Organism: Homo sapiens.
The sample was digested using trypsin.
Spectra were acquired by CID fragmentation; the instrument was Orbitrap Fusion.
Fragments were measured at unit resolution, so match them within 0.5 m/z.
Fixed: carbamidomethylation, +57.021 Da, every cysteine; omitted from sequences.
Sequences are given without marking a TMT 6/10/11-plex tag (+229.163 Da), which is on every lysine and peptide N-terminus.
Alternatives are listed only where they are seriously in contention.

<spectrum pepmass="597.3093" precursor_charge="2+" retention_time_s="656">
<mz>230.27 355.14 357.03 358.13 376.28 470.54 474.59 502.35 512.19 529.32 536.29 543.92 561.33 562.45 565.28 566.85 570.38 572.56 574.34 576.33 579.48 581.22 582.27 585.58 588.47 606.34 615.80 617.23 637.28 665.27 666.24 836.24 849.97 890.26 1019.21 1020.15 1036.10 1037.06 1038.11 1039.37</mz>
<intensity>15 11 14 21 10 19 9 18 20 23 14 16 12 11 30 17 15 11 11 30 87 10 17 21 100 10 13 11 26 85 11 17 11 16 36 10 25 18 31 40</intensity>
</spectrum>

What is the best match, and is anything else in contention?
GASGYPGAER (confidence 99%)

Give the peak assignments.
529.32	y5
836.24	y8
358.13	b2
502.35	b4
665.27	b5
1019.21	b9
357.03	y3-H2O
512.19	y5-NH3
890.26	b8 or y9-NH3
588.47	p-H2O^2
666.24	b5 13C
1020.15	b9 13C

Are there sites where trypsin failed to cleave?
Missed cleavages: none.

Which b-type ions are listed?
b2, b4, b5 and b9.

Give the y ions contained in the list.
y5 and y8.